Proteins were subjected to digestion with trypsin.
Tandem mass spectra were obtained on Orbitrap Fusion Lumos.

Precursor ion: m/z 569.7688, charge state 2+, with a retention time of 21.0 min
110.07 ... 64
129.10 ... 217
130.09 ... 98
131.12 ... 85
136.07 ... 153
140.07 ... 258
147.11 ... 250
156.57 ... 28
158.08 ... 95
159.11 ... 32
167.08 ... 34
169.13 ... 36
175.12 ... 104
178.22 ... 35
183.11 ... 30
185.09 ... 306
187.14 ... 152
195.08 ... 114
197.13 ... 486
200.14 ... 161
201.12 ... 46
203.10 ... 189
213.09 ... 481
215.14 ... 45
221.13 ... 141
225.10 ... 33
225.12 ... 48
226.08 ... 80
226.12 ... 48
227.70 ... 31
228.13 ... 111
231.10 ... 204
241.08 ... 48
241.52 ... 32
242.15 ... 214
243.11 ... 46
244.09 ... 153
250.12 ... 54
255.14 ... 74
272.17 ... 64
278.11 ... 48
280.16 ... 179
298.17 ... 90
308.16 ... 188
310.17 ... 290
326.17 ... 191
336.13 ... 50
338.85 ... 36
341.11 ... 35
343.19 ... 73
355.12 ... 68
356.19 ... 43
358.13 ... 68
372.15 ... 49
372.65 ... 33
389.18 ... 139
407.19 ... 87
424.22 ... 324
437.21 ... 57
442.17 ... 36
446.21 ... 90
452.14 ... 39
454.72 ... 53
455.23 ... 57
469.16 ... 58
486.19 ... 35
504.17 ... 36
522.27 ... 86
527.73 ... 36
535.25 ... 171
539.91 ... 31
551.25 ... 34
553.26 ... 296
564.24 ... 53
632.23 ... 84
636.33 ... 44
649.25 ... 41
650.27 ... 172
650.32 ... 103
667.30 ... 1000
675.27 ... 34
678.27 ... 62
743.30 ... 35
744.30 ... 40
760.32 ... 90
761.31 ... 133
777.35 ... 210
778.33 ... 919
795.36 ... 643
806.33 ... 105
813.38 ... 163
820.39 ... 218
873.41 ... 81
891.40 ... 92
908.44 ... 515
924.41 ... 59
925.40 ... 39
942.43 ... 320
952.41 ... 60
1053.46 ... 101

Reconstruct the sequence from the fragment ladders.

Precursor m/z = 569.7688, charge = 2+, neutral mass = 1137.523 Da.

y series read C-terminus first; origin at water plus a proton (19.018):
y1 147.11: +128.09 = K
y2 310.17: +163.06 = Y
y3 424.22: +114.05 = N
y4 553.26: +129.04 = E
y5 667.30: +114.04 = N
y6 795.36: +128.06 = Q
y7 908.44: +113.08 = L/I
The gap from the last y ion to the whole peptide (MH+) is 230.09, which corresponds to a mass that would fit E + T, or M + V

Sequence with mass gaps: (230.09 Da)LQNENYK. I and L are not distinguished.

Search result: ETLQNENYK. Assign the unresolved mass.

230.09 = ET (calculated 230.090)
The peptide's calculated mass is 1137.530 Da.

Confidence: very high
Ions assigned: 147.11 is y1+, 310.17 is y2+, 424.22 is y3+, 553.26 is y4+, 667.30 is y5+, 795.36 is y6+, 908.44 is y7+, 454.72 is y7++, 231.10 is b2+, 129.10 is y1-H2O+, 130.09 is y1-NH3+, 407.19 is y3-NH3+, 535.25 is y4-H2O+, 650.27 is y5-NH3+, 777.35 is y6-H2O+, 778.33 is y6-NH3+, 389.18 is y6-H2O++, 446.21 is y7-NH3++, 213.09 is b2-H2O+, 326.17 is b3-H2O+, 203.10 is a2+, 187.14 is int. TL-CO, 197.13 is int. TL-H2O, 215.14 is int. TL, 226.08 is int. NE-H2O, 242.15 is int. LQ, 243.11 is int. QN, 244.09 is int. NE, 250.12 is int. NY-CO, 278.11 is int. NY, 343.19 is int. TLQ, 356.19 is int. LQN, 358.13 is int. NEN, 372.15 is int. QNE, 486.19 is int. QNEN, 136.07 is Y immonium, 455.23 is y7++ iso1